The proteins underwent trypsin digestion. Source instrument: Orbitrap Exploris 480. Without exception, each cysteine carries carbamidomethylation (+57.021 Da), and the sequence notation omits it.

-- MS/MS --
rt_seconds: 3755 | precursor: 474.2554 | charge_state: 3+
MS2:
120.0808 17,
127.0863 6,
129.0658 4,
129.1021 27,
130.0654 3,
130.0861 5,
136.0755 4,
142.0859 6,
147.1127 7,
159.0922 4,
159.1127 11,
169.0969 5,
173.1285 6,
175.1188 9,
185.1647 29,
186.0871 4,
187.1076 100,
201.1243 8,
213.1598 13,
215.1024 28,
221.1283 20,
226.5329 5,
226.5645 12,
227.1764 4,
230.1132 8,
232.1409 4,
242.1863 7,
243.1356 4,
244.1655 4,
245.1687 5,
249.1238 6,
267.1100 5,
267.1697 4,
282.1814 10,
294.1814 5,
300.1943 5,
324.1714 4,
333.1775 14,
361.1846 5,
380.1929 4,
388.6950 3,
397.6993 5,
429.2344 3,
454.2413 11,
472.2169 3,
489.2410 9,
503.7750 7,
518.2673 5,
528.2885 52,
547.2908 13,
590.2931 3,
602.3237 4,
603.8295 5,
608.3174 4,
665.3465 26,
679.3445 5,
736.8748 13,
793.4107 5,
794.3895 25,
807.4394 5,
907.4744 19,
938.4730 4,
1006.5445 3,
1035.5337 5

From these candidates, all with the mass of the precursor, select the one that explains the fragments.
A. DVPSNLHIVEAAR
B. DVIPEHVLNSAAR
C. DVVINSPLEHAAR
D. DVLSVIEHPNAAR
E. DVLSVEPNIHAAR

(D)
Ion matches (b and y): 3 for A, 5 for B, 3 for C, 13 for D and 8 for E.

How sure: confident, 99%
Labelled peaks: 173.13 -> int LS-CO, 175.12 -> y1, 185.16 -> int VL-CO, 186.09 -> int NA, 187.11 -> a2, 201.12 -> int LS, 213.16 -> int VL, 215.10 -> b2, 243.14 -> int IE, 267.11 -> int EH, 300.19 -> a3, 333.18 -> y6(2+), 380.19 -> int IEH, 388.70 -> y7-H2O(2+), 397.70 -> y7(2+), 429.23 -> int SVIE, 454.24 -> y8(2+), 503.78 -> y9(2+), 528.29 -> y5, 547.29 -> y10(2+), 603.83 -> y11(2+), 665.35 -> y6, 794.39 -> y7, 907.47 -> y8, 1006.54 -> y9